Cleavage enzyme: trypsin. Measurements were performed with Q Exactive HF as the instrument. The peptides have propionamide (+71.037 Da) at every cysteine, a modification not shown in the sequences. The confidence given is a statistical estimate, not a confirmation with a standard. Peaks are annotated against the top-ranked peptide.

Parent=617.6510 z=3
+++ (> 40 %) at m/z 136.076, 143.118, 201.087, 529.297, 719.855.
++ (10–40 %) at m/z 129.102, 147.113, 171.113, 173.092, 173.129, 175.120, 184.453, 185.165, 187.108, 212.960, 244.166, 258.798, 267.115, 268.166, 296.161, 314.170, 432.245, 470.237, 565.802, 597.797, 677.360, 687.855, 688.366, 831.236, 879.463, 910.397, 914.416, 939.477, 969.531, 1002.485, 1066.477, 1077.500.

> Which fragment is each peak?
y12^2 = 719.86; b2 = 201.09; y5 = 529.30; b3 = 314.17; y1-H2O = 129.10; b10^2 = 597.80; b3-H2O = 296.16; y12-CH4SO^2 = 687.86; y1 = 147.11; a2 = 173.09; y9-CH4SO = 1002.49; y9 = 1066.48; y4 = 432.25

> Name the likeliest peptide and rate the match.
EALVPFKDFM(ox)QPPTSK
Conf.: very strong

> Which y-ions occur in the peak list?
y1, y4, y5, y9 and y12.

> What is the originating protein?
Protein MON2 homolog (MON2, A0AAA9T6Y7), residues 1700 to 1715.

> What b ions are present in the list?
b2, b3 and b10.

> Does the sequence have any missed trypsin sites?
missed=1; after K7.